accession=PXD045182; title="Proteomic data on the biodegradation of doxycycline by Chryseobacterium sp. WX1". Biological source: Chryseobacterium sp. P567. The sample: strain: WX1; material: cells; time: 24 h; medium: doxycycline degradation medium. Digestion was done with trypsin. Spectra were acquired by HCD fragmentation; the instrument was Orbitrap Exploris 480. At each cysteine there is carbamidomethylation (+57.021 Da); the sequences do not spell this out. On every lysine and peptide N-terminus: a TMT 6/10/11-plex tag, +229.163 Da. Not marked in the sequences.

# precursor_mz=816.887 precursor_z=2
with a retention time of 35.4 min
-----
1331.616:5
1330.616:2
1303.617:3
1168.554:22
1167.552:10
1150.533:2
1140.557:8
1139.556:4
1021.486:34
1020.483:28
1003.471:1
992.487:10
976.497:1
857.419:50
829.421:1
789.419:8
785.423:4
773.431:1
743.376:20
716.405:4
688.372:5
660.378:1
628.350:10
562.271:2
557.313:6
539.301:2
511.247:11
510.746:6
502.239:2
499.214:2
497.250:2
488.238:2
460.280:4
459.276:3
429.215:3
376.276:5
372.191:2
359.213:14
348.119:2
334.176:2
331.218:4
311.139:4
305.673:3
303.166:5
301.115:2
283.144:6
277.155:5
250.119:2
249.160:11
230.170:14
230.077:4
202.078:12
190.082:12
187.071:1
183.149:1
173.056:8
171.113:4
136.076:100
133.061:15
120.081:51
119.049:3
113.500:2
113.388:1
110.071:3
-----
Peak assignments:
120.081  imm(F)
133.061  y1
136.076  imm(Y)
171.113  internal-LG
173.056  y2-NH3
190.082  y2
230.170  whole tag
249.160  internal-YL-CO
277.155  internal-YL
283.144  internal-YF-CO
303.166  y3
311.139  internal-YF
331.218  a1
334.176  internal-YLG
359.213  b1
499.214  internal-PSAEN
743.376  b5
829.421  a6
857.419  b6
992.487  a7
1020.483  b7
1021.486  b7 isotope
1139.556  a8
1150.533  b8-NH3
1167.552  b8
1330.616  b9
Hits:
1. EPSAENYFYLGN (99%)
Chemical formula: C72[13C]4H106N15[15N]O24
Source protein: Tetratricopeptide repeat protein (AOB46_18890, A0A0N0IUH0)
Termini: one end was not made by the enzyme
Residues whose order the peaks leave open: P2-E5